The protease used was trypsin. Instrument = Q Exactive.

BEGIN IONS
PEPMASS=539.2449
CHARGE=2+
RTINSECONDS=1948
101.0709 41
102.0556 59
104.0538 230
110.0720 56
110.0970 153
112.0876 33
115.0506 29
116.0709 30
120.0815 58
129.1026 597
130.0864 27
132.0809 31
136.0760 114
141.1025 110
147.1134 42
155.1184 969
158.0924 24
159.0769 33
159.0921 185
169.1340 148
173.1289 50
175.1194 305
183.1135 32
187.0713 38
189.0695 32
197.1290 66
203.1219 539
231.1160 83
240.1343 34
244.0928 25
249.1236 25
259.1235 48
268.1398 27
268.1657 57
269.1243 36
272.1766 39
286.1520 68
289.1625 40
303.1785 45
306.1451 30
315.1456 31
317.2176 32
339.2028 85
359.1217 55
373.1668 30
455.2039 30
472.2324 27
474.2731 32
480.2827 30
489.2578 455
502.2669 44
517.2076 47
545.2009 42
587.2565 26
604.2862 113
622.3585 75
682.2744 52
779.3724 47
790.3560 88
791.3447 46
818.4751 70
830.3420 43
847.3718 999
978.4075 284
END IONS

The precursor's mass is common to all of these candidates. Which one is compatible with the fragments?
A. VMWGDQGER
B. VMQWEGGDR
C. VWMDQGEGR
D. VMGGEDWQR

The peptide is VMGGEDWQR (D).

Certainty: 99%
Matched peaks: 175.1194 [y1] | 303.1785 [y2] | 489.2578 [y3] | 604.2862 [y4] | 790.3560 [y6] | 847.3718 [y7] | 978.4075 [y8] | 231.1160 [b2] | 158.0924 [y1-NH3] | 286.1520 [y2-NH3] | 472.2324 [y3-NH3] | 587.2565 [y4-NH3] | 830.3420 [y7-NH3] | 203.1219 [a2] | 115.0506 [GG internal] | 159.0769 [GE-CO internal] | 187.0713 [GE internal] | 189.0695 [MG internal] | 244.0928 [GGE internal] | 315.1456 [WQ internal] | 359.1217 [GGED internal] | 101.0709 [Q immonium] | 102.0556 [E immonium] | 104.0538 [M immonium] | 112.0876 [R-NH3 immonium] | 159.0921 [W immonium]
Probably co-isolated: MKPVAAYLGK, charge 2, m/z 539.31; its peaks: 147.1134 [y1] | 317.2176 [y3] | 480.2827 [y4] | 622.3585 [y6] | 818.4751 [y8]